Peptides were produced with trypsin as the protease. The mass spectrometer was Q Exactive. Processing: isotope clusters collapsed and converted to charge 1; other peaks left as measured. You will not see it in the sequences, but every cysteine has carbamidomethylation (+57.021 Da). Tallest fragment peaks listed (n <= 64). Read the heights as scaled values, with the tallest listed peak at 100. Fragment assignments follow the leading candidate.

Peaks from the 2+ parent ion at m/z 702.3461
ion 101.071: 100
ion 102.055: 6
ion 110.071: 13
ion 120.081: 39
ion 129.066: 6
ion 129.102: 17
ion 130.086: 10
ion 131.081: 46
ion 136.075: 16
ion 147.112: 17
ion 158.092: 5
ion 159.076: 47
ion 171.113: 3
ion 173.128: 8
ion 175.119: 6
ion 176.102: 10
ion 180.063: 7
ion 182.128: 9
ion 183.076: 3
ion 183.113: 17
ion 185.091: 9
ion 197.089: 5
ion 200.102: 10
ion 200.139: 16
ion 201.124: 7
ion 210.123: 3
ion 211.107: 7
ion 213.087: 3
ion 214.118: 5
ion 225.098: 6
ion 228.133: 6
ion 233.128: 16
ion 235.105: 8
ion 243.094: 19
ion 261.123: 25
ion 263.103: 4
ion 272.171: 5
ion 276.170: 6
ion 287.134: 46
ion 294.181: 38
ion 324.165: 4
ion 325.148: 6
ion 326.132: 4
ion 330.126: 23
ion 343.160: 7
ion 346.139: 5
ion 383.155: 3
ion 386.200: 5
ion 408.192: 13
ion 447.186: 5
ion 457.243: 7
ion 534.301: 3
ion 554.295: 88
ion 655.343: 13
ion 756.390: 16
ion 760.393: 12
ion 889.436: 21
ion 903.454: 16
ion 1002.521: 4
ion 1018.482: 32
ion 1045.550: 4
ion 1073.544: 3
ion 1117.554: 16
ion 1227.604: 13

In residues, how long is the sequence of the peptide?
The peptide is 12 residues long.

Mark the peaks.
  147.112 y1
  294.181 y2
  457.243 y3
  554.295 y4
  655.343 y5
  756.390 y6
  903.454 y7
  1018.482 y8
  1117.554 y9
  159.076 b2
  287.134 b3
  386.200 b4
  129.102 y1-H2O
  130.086 y1-NH3
  276.170 y2-H2O
  1227.604 y10-H2O
  131.081 a2
  200.102 internal AQ
  200.139 internal QV-CO
  228.133 internal QV
  233.128 internal PY-CO
  235.105 internal DF-CO
  261.123 internal PY
  263.103 internal DF
  343.160 internal QVD
  408.192 internal PYF
  101.071 Imm-Q
  120.081 Imm-F
  136.075 Imm-Y

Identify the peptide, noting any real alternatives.
SAQVDFTTPYFK, 0.99

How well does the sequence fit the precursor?
That is an error of +0.5 ppm, since the calculated m/z is 702.3457.

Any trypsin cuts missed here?
The peptide contains none.